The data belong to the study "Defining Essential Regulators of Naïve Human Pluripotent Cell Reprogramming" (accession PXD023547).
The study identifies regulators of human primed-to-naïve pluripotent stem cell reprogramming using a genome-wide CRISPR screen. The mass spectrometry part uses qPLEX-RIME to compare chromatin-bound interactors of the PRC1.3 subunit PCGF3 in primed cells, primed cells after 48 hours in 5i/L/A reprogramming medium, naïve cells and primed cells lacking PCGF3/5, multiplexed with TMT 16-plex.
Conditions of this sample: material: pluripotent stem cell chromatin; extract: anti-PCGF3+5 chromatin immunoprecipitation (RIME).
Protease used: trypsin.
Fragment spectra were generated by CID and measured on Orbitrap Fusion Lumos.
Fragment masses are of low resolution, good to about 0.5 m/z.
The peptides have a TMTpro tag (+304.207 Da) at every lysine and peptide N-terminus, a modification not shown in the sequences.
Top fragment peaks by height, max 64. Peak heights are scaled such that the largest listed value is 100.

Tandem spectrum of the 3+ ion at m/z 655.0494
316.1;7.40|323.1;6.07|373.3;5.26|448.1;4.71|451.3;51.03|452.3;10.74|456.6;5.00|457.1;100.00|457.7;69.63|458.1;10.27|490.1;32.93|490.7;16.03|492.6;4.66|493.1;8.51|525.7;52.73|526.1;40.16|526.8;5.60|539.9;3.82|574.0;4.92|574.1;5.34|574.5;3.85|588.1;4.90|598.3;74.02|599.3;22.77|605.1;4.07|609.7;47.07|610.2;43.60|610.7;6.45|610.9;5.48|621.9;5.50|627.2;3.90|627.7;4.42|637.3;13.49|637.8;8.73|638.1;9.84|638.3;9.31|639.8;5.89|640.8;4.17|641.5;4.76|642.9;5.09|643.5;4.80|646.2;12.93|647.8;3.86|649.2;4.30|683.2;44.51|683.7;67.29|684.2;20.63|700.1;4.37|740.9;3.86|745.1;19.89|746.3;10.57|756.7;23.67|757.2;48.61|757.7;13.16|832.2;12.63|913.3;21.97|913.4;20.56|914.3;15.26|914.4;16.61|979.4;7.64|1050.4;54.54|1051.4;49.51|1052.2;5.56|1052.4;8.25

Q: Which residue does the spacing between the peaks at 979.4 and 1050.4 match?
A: The residue mass of alanine (A) is 71.0, which matches the gap of 71.0.

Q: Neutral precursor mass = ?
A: 1962.126 Da. Working: subtract the proton mass 1.00728 from the m/z, then multiply by 3.

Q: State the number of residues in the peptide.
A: Length: 11 residues.

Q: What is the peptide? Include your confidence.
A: WLVEFAPAFFK (confident, 99%)

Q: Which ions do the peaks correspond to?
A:
451.3: y1
598.3: y2
745.1: y3
373.3: y3 2+
913.3: y5
457.1: y5 2+
493.1: y6 2+
832.2: b4
979.4: b5
490.1: b5 2+
1050.4: b6
525.7: b6 2+
574.1: b7 2+
609.7: b8 2+
683.7: b9 2+
757.2: b10 2+
452.3: y1 13C
599.3: y2 13C
746.3: y3 13C

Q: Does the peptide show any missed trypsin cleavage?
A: None were missed.

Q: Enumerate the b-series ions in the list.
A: b4, b5, b6, b7, b8, b9 and b10.

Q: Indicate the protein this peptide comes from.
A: ATP-dependent RNA helicase DHX8 (DHX8, Q14562), residues 1172 to 1182.